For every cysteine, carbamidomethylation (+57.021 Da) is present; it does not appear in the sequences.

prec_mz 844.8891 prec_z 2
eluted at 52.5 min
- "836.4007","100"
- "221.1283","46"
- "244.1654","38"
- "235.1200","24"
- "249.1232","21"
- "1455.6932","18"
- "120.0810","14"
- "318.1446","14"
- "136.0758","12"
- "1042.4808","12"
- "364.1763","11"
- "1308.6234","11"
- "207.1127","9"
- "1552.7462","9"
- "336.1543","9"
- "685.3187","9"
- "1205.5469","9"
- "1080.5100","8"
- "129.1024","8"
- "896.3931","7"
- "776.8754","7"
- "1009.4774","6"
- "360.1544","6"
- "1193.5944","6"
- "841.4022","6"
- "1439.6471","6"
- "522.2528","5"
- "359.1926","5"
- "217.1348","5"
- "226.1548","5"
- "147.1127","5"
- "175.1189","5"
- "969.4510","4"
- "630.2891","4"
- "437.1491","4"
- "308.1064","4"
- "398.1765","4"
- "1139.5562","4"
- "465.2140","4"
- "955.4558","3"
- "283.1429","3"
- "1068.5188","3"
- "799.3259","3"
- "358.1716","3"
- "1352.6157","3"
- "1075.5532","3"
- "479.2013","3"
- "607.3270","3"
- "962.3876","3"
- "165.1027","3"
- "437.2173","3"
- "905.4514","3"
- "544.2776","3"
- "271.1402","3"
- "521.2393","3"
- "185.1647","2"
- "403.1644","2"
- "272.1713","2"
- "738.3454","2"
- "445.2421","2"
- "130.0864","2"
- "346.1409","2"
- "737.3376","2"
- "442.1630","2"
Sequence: TFSFYSNGVYYDPK selected as M+1 - very likely, 90%
Modified residues: none | Calculated monoisotopic mass: 1686.7566 Da | Bond coverage: 11 of 13 | Residues the ladder does not order: T1-F2, G8-V9
What each peak is: [(147.1127, "y1"), (244.1654, "y2"), (359.1926, "y3"), (522.2528, "y4"), (685.3187, "y5"), (841.4022, "y7"), (955.4558, "y8"), (1042.4808, "y9"), (1205.5469, "y10"), (1352.6157, "y11"), (1439.6471, "y12"), (249.1232, "b2"), (336.1543, "b3"), (129.1024, "y1-H2O"), (130.0864, "y1-NH3"), (226.1548, "y2-H2O"), (318.1446, "b3-H2O"), (465.2140, "b4-H2O"), (221.1283, "a2"), (271.1402, "int. NGV"), (358.1716, "int. SNGV"), (442.1630, "int. YYD"), (120.0810, "Imm-F"), (136.0758, "Imm-Y")]
Likely interfering peptide: HPFDLALCETSFPR, charge 2, m/z 845.40; its peaks: y1 175.1189, b2 235.1200, y2 272.1713, y7 896.3931, y8 1009.4774, y9 1080.5100, y10 1193.5944, y11 1308.6234, y12 1455.6932, y13 1552.7462

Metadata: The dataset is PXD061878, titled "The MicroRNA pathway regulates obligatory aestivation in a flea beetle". The sample under study is from Psylliodes chrysocephalus. Digestion was done with trypsin. Note that the data were acquired on Q Exactive with HCD fragmentation.